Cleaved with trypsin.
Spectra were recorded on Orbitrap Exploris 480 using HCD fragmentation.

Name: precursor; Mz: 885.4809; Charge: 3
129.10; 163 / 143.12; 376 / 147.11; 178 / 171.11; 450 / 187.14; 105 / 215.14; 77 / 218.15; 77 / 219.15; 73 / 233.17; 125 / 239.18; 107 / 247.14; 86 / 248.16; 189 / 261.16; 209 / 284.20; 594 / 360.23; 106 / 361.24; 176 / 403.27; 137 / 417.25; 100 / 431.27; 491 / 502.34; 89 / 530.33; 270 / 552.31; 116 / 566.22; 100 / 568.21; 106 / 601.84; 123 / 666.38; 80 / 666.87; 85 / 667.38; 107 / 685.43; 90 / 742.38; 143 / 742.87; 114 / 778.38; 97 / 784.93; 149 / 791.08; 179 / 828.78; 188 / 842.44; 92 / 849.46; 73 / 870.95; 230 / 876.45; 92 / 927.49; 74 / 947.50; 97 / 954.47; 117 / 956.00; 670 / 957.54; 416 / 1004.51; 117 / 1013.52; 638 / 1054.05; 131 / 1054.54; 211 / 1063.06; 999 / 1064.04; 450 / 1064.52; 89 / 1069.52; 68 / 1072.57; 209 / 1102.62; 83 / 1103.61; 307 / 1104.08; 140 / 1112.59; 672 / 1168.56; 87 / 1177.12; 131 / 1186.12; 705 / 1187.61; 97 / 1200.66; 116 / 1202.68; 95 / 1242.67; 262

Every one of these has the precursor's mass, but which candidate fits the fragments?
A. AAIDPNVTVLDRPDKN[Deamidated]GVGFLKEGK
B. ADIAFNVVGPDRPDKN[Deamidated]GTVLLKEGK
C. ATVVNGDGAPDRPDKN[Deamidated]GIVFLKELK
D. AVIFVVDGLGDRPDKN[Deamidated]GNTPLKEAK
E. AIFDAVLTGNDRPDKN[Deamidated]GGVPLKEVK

D
Matched ions (b and y): 1 for A, 1 for B, 1 for C, 20 for D and 1 for E.

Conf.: secure
Assignments:
1063.06 y20++
1186.12 y22++
1112.59 y21++
956.00 y18++
1013.52 y19++
284.20 b3
431.27 b4
171.11 b2
957.54 y9
143.12 a2
530.33 b5
870.95 y16++
1072.57 y10
261.16 int(IF)
791.08 y22+++
147.11 y1
129.10 y1-H2O
784.93 y14++
1104.08 y21-NH3++
403.27 a4
1177.12 y22-H2O++
1054.05 y20-H2O++
233.17 int(IF-CO)
1004.51 y19-H2O++
1200.66 y11
360.23 int(VIF)
947.50 y18-NH3++
842.44 y15++
685.43 y6
502.34 a5
247.14 int(FV)
218.15 y2
927.49 y17++
219.15 int(FV-CO)
849.46 b16++